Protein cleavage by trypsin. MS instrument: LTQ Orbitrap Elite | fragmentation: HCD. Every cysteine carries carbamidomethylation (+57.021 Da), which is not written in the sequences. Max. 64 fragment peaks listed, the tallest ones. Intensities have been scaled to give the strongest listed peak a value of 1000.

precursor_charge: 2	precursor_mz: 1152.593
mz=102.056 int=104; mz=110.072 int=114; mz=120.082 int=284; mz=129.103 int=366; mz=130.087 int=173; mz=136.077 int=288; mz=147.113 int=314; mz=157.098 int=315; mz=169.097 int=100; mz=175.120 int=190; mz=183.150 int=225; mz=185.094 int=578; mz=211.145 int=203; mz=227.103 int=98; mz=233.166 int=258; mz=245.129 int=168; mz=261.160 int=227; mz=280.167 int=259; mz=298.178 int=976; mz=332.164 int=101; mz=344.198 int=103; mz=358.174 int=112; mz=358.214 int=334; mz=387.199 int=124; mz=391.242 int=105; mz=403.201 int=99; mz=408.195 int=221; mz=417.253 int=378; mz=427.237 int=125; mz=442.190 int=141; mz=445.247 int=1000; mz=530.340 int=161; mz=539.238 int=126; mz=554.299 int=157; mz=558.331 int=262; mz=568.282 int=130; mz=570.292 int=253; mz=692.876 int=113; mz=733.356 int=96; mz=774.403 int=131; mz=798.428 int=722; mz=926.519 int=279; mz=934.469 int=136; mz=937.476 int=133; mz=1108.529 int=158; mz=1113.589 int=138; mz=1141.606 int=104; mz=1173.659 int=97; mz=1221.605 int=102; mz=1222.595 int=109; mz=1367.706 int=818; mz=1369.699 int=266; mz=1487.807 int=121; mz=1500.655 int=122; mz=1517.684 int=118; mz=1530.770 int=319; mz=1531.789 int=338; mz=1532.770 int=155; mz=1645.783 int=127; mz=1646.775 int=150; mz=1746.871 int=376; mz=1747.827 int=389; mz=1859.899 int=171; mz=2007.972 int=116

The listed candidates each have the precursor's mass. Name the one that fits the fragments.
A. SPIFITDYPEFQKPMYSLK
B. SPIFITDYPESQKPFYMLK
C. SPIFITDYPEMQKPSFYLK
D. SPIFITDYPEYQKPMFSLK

B. For the b and y ions, the match counts are 13 for A, 17 for B, 13 for C and 13 for D.

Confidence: firm
Identified fragments: b4 at 445.25; b3 at 298.18; y11 at 1367.71; y6 at 798.43; b2 at 185.09; a4 at 417.25; y14 at 1746.87; y1-18 at 129.10; int(PIF) at 358.21; y12 at 1530.77; a2 at 157.10; y1 at 147.11; imm. Y at 136.08; imm. F at 120.08; y7 at 926.52; b5 at 558.33; b3-18 at 280.17; int(IF-28) at 233.17; int(PESQK) at 570.29; int(IF) at 261.16; int(PI-28) at 183.15; int(PFY) at 408.20; int(PI) at 211.15; y1-17 at 130.09; y15 at 1859.90; int(PF) at 245.13; y4 at 554.30; y13 iso1 at 1646.78; b8 at 937.48; b7 at 774.40; y13 at 1645.78; int(PFYM) at 539.24; b4-18 at 427.24; y3 at 391.24; y9 at 1141.61; imm. E at 102.06; int(PE) at 227.10